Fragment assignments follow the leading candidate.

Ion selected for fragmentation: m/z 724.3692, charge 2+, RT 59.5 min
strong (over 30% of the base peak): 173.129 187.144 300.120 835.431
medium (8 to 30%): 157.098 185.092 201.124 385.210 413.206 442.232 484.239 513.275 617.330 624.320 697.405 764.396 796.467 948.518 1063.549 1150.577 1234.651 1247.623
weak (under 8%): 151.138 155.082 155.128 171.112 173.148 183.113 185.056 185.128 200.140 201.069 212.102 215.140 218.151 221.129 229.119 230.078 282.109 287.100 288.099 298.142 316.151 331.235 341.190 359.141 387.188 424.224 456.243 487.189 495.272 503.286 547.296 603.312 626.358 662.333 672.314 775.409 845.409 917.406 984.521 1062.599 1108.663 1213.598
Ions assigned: int PS-CO 157.10, a2 173.13, b2-H2O 183.11, int PS 185.09, int LA 185.13, y2-H2O 200.14, b2 201.12, y2 218.15, int DL 229.12, int PSD-H2O 282.11, int NGD 287.10, int SDL-H2O 298.14, int PSD 300.12, int SDL 316.15, y3 331.24, b4 385.21, int SDLA 387.19, int LPSD 413.21, int PSDLA 484.24, y5 503.29, y6 617.33, y12(2+) 624.32, y7 764.40, y8 835.43, y9 948.52, y10 1063.55, y11 1150.58, y12 1247.62
Best candidate: SLPSDLAFNGDLAK
Estimated probability: 0.90
Molecular formula: C64H102N16O22 | Share of listed intensity explained: 69% | Cleavages seen: 10 of 13 | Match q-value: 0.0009 | Protein: 182 kDa tankyrase-1-binding protein (TNKS1BP1, Q9C0C2) | Taxon: Homo sapiens | Order not shown by the fragments: S1-L2, G10-D11, A13-K14

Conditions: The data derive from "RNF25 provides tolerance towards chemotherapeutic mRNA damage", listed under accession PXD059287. Source organism: Homo sapiens. Conditions of this sample: strain: HAP1; material: cells; dose: 5 µM; time: 4 hours; extract: diGly (ubiquitin remnant) peptide enrichment. The digest was prepared with trypsin. Instrument = Q Exactive Plus; fragmentation = HCD.